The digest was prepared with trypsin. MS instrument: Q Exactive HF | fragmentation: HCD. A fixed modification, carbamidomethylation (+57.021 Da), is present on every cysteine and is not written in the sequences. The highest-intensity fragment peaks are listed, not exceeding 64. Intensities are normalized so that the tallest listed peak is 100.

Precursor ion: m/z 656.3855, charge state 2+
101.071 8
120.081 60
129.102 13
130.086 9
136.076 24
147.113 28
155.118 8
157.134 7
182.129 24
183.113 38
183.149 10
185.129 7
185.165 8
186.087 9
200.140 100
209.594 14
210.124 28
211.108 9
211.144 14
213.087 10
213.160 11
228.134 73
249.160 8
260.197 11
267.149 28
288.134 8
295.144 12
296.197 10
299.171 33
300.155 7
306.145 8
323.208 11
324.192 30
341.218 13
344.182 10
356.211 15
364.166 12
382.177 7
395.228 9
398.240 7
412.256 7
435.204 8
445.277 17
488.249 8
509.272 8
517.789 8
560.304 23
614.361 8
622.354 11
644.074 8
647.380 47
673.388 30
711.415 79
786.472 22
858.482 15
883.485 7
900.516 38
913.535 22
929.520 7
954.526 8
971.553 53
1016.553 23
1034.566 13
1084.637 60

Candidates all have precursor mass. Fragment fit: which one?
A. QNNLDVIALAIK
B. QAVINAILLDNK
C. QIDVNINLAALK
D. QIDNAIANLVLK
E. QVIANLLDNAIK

Option E, QVIANLLDNAIK.

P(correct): 99%
Peak annotations: {"147.113": "y1", "260.197": "y2", "445.277": "y4", "560.304": "y5", "673.388": "y6", "786.472": "y7", "900.516": "y8", "971.553": "y9", "1084.637": "y10", "228.134": "b2", "341.218": "b3", "412.256": "b4", "129.102": "y1-H2O", "130.086": "y1-NH3", "883.485": "y8-NH3", "954.526": "y9-NH3", "210.124": "b2-H2O", "211.108": "b2-NH3", "323.208": "b3-H2O", "324.192": "b3-NH3", "395.228": "b4-NH3", "509.272": "b5-NH3", "622.354": "b6-NH3", "1034.566": "b10-H2O", "101.071": "a1", "200.140": "a2", "647.380": "precursor-H2O^2", "157.134": "internal-IA-CO", "185.129": "internal-IA", "185.165": "internal-VI-CO", "186.087": "internal-AN", "213.160": "internal-VI", "299.171": "internal-IAN", "398.240": "internal-VIAN"}